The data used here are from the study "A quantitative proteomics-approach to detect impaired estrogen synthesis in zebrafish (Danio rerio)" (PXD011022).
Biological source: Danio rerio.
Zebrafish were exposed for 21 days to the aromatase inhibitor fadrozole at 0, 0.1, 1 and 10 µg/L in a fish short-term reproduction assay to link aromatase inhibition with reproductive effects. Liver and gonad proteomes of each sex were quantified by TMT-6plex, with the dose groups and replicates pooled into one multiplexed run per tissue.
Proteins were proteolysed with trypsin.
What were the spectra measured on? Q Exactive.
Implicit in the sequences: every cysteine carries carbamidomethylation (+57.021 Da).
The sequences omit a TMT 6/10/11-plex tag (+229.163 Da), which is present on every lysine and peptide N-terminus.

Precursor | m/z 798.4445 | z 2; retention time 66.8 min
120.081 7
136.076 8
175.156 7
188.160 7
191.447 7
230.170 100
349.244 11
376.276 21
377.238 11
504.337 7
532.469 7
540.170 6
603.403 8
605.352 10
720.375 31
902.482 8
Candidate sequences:
* FLDDLCVQK (confident, 99%)
Elemental formula: C66[13C]8H120N14[15N]2O20S
Monoisotopic mass: 1594.8795 Da
Precursor mass error: -3.1 ppm
Backbone bonds with an ion: 6 of 8
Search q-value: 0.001
Source protein: Lysine--tRNA ligase isoform X1 (kars1, A0AC58FXH6)
Precursor neutral mass: 1594.874 Da
Order not shown by the fragments: L2-D3, L5-C6
Labelled peaks:
ion	m/z
F immonium	120.081
intact tag	230.170
a1	349.244
y1	376.276
b1	377.238
y2	504.337
y3	603.403
b3	605.352
b4	720.375